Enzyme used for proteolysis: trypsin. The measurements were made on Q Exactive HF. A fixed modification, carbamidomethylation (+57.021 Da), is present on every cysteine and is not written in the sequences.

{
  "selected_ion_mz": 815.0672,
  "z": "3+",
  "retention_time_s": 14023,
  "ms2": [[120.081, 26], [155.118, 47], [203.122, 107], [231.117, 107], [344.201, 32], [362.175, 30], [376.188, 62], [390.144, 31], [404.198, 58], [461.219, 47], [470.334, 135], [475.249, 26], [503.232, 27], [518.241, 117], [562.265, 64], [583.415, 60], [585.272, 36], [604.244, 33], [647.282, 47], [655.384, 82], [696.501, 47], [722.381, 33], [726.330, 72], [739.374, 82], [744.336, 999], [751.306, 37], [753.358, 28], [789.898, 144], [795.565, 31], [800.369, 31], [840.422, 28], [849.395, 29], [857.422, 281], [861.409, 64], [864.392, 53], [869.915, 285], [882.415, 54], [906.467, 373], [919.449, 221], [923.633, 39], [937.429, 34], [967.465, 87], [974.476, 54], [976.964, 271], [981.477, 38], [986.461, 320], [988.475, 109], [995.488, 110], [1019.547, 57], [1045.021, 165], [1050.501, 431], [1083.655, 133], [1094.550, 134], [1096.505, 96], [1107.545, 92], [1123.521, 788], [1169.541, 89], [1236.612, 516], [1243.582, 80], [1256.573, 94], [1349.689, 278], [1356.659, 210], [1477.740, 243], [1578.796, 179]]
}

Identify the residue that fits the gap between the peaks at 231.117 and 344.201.
The gap amounts to 113.084; the matching residue is leucine or isoleucine (L/I) at residue mass 113.084.

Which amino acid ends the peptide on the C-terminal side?
Lysine, i.e. K.

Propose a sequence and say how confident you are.
* VMIFDVCTGAIIHEIPEGGPCK	confident, 99%

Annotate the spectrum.
immonium F (120.08) | a_2+ (203.12) | b_2+ (231.12) | b_3+ (344.20) | internal IFD (376.19) | internal CTGA (390.14) | y_3+ (404.20) | y_4+ (461.22) | y_5+ (518.24) | y_10++ (562.27) | y_6+ (647.28) | y_7-H2O+ (726.33) | y_14++ (739.37) | y_7+ (744.34) | y_15++ (789.90) | y_8+ (857.42) | y_16-NH3++ (861.41) | y_16++ (869.92) | y_17++ (919.45) | y_18++ (976.96) | y_9+ (986.46) | y_19++ (1050.50) | y_10+ (1123.52) | y_11+ (1236.61) | y_12+ (1349.69) | y_14+ (1477.74) | y_15+ (1578.80)

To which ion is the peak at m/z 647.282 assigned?
m/z 647.282, ion y_6+, the last 6 residues (EGGPCK), charge 1+.